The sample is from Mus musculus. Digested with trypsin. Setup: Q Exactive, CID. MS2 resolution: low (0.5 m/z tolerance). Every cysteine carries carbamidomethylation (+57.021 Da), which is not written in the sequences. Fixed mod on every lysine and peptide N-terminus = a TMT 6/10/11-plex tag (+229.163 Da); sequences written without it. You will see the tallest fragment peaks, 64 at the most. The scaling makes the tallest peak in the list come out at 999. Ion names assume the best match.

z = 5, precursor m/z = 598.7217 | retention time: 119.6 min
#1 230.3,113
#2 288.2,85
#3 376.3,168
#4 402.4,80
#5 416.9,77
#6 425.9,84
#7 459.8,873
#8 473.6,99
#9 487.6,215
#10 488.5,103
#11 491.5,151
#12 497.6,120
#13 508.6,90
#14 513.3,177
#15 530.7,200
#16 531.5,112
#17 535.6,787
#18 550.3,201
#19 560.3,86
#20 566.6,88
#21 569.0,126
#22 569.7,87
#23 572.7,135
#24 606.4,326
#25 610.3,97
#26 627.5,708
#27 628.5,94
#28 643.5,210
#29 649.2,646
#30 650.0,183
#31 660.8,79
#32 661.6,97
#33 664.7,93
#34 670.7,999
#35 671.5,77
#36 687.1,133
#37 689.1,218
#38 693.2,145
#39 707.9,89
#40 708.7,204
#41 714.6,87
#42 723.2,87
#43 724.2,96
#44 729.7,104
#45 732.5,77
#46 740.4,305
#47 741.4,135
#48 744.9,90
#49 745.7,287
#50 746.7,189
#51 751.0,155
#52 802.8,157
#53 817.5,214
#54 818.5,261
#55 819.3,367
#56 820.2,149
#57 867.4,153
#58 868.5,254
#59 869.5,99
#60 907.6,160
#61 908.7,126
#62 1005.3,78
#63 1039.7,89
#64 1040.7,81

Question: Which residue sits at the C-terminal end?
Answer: Arginine, symbol R.

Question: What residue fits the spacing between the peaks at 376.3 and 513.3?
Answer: The peaks are 137.0 apart, matching histidine (H) with residue mass 137.1.

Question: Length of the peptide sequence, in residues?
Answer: Its length is 19 residues.

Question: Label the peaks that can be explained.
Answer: y_3 = 376.3, y_4 = 513.3, y_6 = 740.4, y_7 = 868.5, y_8^2+ = 491.5, b_6^2+ = 689.1, b_7^2+ = 745.7, b_8^2+ = 802.8, b_9^2+ = 867.4, b_11^2+ = 1005.3, b_11^3+ = 670.7, y_5-NH3 = 610.3, y_5 or b_10^3+ = 627.5, y_12^2+ or b_13^3+ = 751.0, y_6 iso1 = 741.4, y_7 iso1 = 869.5

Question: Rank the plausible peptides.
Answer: KKMEGDLNEM[Oxidation]EIQLNHSNR [almost certain, 99%]

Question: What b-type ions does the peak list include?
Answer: b6, b7, b8, b9 and b11.

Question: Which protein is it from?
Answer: Myosin-2 (Myh2, G3UW82), residues 1623 to 1641 (shared; other genes: 1).

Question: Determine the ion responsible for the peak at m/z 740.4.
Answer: The peak at m/z 740.4 belongs to y_6, i.e. the last 6 residues (LNHSNR), charge 1+.

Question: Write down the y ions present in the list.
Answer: y3, y4, y6, y7 and y8.